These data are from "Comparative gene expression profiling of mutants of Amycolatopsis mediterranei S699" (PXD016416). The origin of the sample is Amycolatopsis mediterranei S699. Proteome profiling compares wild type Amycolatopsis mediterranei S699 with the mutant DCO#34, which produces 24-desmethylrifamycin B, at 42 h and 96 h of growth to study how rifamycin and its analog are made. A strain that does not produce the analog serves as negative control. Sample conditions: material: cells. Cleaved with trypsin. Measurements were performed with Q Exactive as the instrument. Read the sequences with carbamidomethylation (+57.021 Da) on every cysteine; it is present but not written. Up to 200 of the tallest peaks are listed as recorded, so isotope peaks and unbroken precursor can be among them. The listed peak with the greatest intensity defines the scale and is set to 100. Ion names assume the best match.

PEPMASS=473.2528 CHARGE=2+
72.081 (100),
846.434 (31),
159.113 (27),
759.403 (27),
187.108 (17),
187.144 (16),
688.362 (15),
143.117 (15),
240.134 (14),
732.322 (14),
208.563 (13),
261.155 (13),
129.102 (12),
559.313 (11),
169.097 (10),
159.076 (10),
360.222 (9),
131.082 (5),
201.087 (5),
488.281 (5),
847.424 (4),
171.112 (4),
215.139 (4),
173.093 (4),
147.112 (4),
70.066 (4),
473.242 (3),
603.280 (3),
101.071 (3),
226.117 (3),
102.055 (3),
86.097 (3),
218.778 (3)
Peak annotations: 147.112 y1 +K, 261.155 y2 +N, 360.222 y3 +V, 488.281 y4 +Q, 559.313 y5 +A, 688.362 y6 +E, 759.403 y7 +A, 846.434 y8 +S, 187.108 b2 +VS, 129.102 y1-H2O, 169.097 b2-H2O, 240.134 b3-H2O, 159.113 a2, 131.082 internal SA-CO, 159.076 internal SA, 173.093 internal AE-CO, 201.087 internal AE, 72.081 immonium V, 101.071 immonium Q, 102.055 immonium E
Top hit: VSAEAQVNK [confident]
Calculated mass: 944.4927 Da | Precursor mass error: -1.8 ppm | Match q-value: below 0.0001 | Measured neutral mass: 944.491 Da | Order not fixed by the main ion series: none